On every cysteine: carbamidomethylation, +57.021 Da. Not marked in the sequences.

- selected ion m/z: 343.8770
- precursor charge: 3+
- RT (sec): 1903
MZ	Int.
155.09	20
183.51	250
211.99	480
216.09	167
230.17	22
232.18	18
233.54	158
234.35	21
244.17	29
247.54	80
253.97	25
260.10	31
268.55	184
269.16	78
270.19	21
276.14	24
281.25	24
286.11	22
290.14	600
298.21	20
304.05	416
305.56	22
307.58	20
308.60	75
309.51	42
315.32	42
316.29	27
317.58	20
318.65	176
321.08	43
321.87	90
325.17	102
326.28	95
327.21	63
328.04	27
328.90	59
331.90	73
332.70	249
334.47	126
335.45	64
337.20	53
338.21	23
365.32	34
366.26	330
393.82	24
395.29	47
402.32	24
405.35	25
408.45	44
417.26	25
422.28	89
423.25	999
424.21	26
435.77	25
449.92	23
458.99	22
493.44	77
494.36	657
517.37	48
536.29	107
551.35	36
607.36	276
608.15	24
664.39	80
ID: IR[Label:13C(6)15N(4)]DVIGPGGK[Label:13C(6)15N(2)]
Match confidence: 0.99
Mods: a heavy SILAC label on R2 and a heavy SILAC label on K10
Chemical formula: C32[13C]12H78N8[15N]6O13
Precursor mass error: -0.6 ppm
Explained intensity: 61%
From protein: Polyribonucleotide nucleotidyltransferase (pnp, A6QGH3)
Position in protein: 569-578
Species: Staphylococcus aureus
Observed mass: 1028.609 Da
Stretches of unproven order: I1-D3
Assignments:
155.09	y1+
269.16	y3+
366.26	y4+
183.51	y4++
423.25	y5+
536.29	y6+
268.55	y6++
318.65	y7++
395.29	b3+
494.36	b4+
607.36	b5+
304.05	b5++
664.39	b6+
332.70	b6++
211.99	y2+ or y5++
424.21	y5+ M+1

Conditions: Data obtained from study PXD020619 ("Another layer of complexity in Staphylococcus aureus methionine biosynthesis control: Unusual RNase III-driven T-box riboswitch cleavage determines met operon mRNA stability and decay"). The sample material stems from Staphylococcus aureus subsp. aureus str. Newman. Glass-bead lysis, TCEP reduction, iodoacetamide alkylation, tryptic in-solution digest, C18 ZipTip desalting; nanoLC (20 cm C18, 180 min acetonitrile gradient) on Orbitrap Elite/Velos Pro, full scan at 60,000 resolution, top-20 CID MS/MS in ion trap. Enzyme used for proteolysis: trypsin. Which fragmentation method? CID. Fragments were measured at unit resolution, so match them within 0.5 m/z.